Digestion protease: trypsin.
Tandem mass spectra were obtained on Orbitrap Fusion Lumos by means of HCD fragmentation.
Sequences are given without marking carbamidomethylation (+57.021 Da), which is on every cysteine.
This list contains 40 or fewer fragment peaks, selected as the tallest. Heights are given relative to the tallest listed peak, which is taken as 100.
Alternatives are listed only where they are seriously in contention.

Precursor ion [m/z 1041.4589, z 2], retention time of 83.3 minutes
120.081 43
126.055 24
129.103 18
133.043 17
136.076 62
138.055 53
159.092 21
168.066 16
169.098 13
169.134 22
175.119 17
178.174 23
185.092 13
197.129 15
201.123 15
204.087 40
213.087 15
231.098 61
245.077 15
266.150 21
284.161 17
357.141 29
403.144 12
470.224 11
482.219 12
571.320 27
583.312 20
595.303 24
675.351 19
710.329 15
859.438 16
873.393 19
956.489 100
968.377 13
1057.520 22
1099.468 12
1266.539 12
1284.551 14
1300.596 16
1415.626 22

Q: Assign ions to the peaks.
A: {"175.119": "y1", "482.219": "y3", "595.303": "y4", "710.329": "y5", "873.393": "y6", "1057.520": "y8", "1300.596": "y10", "1415.626": "y11", "231.098": "b2", "213.087": "b2-H2O", "120.081": "immonium F", "133.043": "immonium C(cam)", "136.076": "immonium Y"}

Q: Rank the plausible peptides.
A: ETYCIDNEALYDICFR
P(correct): 99%
Not ruled out: none

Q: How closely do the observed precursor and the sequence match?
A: Calc. m/z 1041.4508, error +7.8 ppm.

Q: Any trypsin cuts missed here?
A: None.

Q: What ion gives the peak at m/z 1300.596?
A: m/z 1300.596 is y10: the last 10 residues (NEALYDICFR), charge 1+.